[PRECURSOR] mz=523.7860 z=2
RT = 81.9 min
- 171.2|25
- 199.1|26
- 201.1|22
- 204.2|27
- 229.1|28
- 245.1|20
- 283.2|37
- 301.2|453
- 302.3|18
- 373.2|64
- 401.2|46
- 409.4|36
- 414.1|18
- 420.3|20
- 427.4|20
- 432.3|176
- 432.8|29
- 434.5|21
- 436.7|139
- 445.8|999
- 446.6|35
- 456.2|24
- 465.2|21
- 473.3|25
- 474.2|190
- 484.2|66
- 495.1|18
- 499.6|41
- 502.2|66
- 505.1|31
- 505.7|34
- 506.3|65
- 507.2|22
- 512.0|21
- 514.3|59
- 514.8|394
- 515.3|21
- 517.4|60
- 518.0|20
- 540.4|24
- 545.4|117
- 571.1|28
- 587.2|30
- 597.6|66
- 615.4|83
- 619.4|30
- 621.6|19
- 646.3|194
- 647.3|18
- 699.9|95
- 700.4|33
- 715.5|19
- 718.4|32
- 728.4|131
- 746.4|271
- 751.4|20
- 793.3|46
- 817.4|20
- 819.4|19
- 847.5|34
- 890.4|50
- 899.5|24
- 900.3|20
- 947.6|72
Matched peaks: {"204.2": "y2+", "301.2": "y3+", "432.3": "y4+", "545.4": "y5+", "646.3": "y6+", "793.3": "y7+", "890.4": "y8+", "445.8": "y8++", "947.6": "y9+", "401.2": "b4+", "502.2": "b5+", "615.4": "b6+", "746.4": "b7+", "283.2": "y3-H2O+", "436.7": "y8-H2O++", "484.2": "b5-H2O+", "728.4": "b7-H2O+", "373.2": "a4+", "718.4": "a7+", "474.2": "y9++ or a5+", "514.8": "precursor-H2O++", "647.3": "y6+ iso1"}
Sequence: VGPFTIMPGK (99%)
Precursor error: -5.3 ppm; Bonds covered: 8 of 9; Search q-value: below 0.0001; Organism: Prymnesium parvum

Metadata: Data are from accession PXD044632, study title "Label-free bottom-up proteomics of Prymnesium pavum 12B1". The sample was taken from Prymnesium parvum. The protein sample was treated with trypsin for digestion. MS2 spectra: CID, acquired on Orbitrap Fusion. MS2 resolution: low (0.5 m/z tolerance).